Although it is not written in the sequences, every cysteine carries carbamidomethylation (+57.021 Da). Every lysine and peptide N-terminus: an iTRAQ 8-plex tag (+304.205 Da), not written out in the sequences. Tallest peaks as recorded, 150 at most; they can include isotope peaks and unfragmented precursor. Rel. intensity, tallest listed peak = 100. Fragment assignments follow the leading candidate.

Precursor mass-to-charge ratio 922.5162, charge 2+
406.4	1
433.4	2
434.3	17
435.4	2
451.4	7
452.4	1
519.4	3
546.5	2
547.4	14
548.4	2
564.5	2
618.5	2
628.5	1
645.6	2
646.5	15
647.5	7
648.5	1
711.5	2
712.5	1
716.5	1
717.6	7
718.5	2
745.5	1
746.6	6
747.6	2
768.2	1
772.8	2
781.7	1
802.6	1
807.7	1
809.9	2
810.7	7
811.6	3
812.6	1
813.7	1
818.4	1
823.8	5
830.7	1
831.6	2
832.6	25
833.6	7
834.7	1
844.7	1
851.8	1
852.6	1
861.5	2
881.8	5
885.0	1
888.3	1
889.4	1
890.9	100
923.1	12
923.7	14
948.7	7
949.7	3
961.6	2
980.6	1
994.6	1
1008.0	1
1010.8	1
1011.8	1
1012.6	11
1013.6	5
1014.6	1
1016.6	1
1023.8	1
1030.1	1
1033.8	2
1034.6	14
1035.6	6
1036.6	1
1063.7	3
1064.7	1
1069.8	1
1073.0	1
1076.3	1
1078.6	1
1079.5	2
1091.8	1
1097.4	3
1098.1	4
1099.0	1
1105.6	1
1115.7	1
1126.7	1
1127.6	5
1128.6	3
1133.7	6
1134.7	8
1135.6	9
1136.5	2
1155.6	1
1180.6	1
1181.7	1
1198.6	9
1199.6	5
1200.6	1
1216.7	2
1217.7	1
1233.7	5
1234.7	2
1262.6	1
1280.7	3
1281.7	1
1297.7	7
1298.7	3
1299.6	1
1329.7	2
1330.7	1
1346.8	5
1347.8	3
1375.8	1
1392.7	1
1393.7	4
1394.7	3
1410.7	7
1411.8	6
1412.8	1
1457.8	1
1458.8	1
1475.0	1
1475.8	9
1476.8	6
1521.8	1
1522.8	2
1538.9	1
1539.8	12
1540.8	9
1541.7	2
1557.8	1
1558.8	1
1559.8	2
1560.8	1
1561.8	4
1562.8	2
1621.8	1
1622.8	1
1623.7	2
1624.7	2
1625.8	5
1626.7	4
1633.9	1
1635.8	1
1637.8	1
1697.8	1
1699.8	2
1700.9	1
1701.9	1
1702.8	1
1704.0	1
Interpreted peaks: 451.4 -> y1 +K | 564.5 -> y2 +L | 810.7 -> y4 +VM(ox) | 1012.6 -> y6 +SD | 1127.6 -> y7 +D | 1198.6 -> y8 +A | 1297.7 -> y9 +V | 434.3 -> b1 +E | 547.4 -> b2 +I | 646.5 -> b3 +V | 717.6 -> b4 +A | 832.6 -> b5 +D | 1034.6 -> b7 +SD | 1133.7 -> b8 +V | 519.4 -> a2 | 435.4 -> b1 isotope | 452.4 -> y1 isotope | 548.4 -> b2 isotope | 647.5 -> b3 isotope | 718.5 -> b4 isotope | 811.6 -> y4 isotope | 833.6 -> b5 isotope | 1013.6 -> y6 isotope | 1035.6 -> b7 isotope | 1128.6 -> y7 isotope | 1199.6 -> y8 isotope | 1298.7 -> y9 isotope
Likeliest peptide: EIVADSDVM(ox)LK - very high
Theoretical neutral mass: 1843.0222 Da
Precursor mass error: -2.4 ppm
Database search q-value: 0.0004
Measured neutral mass: 1843.018 Da

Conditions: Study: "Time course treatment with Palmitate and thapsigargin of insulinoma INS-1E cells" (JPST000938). The sample was sourced from Rattus rattus. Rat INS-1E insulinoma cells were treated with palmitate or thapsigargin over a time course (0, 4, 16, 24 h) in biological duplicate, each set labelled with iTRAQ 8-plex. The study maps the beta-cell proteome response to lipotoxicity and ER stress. Sample details: material: INS-1E insulinoma cells; strain: INS-1E. The digesting enzyme was trypsin. Mass spectrometer LTQ Orbitrap Velos, fragmentation CID. Fragment masses are of low resolution, good to about 0.5 m/z.